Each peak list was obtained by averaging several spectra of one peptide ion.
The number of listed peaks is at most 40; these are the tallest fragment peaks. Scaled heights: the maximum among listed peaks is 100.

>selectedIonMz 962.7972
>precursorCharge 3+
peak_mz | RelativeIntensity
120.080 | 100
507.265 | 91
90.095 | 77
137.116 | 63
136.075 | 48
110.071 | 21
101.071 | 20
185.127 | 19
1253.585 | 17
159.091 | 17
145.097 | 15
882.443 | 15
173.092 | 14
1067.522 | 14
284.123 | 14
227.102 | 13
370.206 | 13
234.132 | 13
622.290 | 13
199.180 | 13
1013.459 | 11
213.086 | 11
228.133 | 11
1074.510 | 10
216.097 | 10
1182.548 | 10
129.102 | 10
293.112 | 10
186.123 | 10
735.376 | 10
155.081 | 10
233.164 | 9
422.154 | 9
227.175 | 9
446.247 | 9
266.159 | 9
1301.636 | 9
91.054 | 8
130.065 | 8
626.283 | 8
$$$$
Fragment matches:
ion	m/z
y1 +R[Label:13C(6)15N(4)]	185.127
y3 +GQ	370.206
y4 +H	507.265
y5 +D	622.290
y6 +L	735.376
y7 +F	882.443
y9 +NA	1067.522
y10 +D	1182.548
y11 +A	1253.585
b2 +TA	173.092
b6	626.283
b10	1013.459
b2-H2O	155.081
a2	145.097
int. SQ	216.097
int. IN	228.133
Imm-Q	101.071
Imm-H	110.071
Imm-F	120.080
Top candidate: TADK[Label:13C(6)15N(2)]DSATSQFFINVADNAFLDHGQR[Label:13C(6)15N(4)] (prob. 0.90)
PTMs: a heavy SILAC label on K4 and a heavy SILAC label on R26
Calculated monoisotopic mass: 2885.3699 Da
Intensity explained: 53%
Bond coverage: 12 of 25
Residues whose order the peaks leave open: T1-A2, D3-S6, A7-Q10, F11-V15, N18-A19, G24-Q25

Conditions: Sample source (organism): Escherichia coli. Fragmentation was done with HCD.